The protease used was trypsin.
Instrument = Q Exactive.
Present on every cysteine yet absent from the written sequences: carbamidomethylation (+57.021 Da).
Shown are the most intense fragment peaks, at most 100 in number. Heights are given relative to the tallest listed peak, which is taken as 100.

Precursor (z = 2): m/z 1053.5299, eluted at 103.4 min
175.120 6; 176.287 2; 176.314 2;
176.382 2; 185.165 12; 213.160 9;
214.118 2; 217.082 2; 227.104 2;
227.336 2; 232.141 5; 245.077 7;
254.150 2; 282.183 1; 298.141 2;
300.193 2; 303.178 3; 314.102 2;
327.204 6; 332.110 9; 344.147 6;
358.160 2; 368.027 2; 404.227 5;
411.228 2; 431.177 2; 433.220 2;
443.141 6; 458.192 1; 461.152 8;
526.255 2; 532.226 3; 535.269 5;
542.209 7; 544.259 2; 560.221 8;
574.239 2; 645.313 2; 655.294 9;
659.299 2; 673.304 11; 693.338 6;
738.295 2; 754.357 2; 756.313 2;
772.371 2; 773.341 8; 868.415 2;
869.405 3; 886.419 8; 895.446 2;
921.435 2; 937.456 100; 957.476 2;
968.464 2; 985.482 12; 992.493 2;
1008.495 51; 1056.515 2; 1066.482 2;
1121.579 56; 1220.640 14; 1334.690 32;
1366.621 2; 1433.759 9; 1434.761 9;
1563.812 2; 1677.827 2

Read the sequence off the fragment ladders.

The precursor m/z of 1053.5299 at charge 2+ translates to a neutral mass of 2105.045 Da.

In the y series, reading runs from the C-terminus and begins at water plus a proton (19.018):
y1 175.120: +156.102 = R
y2 232.141: +57.021 = G
y3 303.178: +71.037 = A
y4 404.227: +101.049 = T
y5 535.269: +131.042 = M
y7 693.338: +158.069 = a gap that fits A + S, or G + T (order open)
y9 937.456: +244.118 = a gap that fits F + P, or L/I + M (order open)
y10 1008.495: +71.039 = A
y11 1121.579: +113.084 = L/I
y12 1220.640: +99.061 = V
y13 1334.690: +114.050 = N
y14 1433.759: +99.069 = V
y16 1677.827: +244.068 = a gap that fits D + E (order open)
Subtract the last y ion from the whole peptide (MH+): 428.23 = a gap, not read here

The b ions, taken from the N-terminus, build up from a proton (1.007):
b2 213.160: +212.153 = a gap that fits L/I + V (order open)
b3 300.193: +87.033 = S
b5 544.259: +244.066 = a gap that fits D + E (order open)
b6 673.304: +129.045 = E
b7 772.371: +99.067 = V
b8 886.419: +114.048 = N
b9 985.482: +99.063 = V

Between the cleavages of b 300.193 and y 1677.827, by the precursor mass: 129.04 = E
Between the cleavages of b 544.259 and y 1677.827, by the precursor mass: 115.03 = D

Result: [212.153 Da]SEDEVNVLA[244.118 Da][158.069 Da]MTAGR, incomplete where a mass is shown. L is written for L/I.

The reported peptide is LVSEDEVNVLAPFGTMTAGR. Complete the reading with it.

Gap 212.153 -> LV (212.152)
Gap 244.118 -> PF (244.121)
Gap 158.069 -> GT (158.069)
Total: 2105.046 Da calculated, 2105.045 Da from the precursor.

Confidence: secure, 99%
Ions assigned: 175.120 y_1+, 185.165 a_2+, 213.160 b_2+, 214.118 internal VN, 217.082 internal SE, 232.141 y_2+, 245.077 internal ED, 282.183 b_3-H2O+, 300.193 b_3+, 303.178 y_3+, 327.204 internal NVL, 332.110 internal SED, 344.147 internal DEV, 404.227 y_4+, 411.228 b_4-H2O+, 431.177 internal VSED, 458.192 internal DEVN, 461.152 internal SEDE, 526.255 b_5-H2O+, 535.269 y_5+, 544.259 b_5+, 645.313 a_6+, 655.294 b_6-H2O+, 673.304 b_6+, 693.338 y_7+, 754.357 b_7-H2O+, 772.371 b_7+, 868.415 b_8-H2O+, 886.419 b_8+, 937.456 y_9+, 968.464 b_9-NH3+, 985.482 b_9+, 1008.495 y_10+, 1121.579 y_11+, 1220.640 y_12+, 1334.690 y_13+, 1433.759 y_14+, 1434.761 y_14+ 13C, 1677.827 y_16+